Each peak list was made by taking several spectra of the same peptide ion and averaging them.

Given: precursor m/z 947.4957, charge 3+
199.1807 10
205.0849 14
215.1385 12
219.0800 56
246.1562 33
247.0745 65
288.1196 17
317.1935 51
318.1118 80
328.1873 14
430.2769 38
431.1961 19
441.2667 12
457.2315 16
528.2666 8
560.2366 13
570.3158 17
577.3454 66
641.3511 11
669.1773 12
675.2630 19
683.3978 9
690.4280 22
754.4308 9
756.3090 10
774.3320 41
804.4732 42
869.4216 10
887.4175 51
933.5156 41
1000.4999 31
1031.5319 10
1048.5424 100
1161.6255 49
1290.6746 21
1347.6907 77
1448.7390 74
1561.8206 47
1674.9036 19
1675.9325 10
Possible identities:
- LKDM[+15.9949]ALEDVLIITGELDENLFLAAR, carrying a sodium ion in place of a proton (+21.982 Da) at an undetermined site | 99%
Protein: Large ribosomal subunit protein uL4 (rplD, P60723); Protein's organism: Escherichia coli
Peaks accounted for: 215.1385 is int IT, 219.0800 is int M[+15.9949]A, 246.1562 is y2, 288.1196 is int TGE, 317.1935 is y3, 430.2769 is y4, 577.3454 is y5, 690.4280 is y6, 804.4732 is y7, 933.5156 is y8, 1048.5424 is y9, 1161.6255 is y10, 1290.6746 is y11, 1347.6907 is y12, 1448.7390 is y13, 1561.8206 is y14, 1674.9036 is y15, 1675.9325 is y15 13C

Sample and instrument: The biological source of the sample is Escherichia coli. Fragmented by HCD.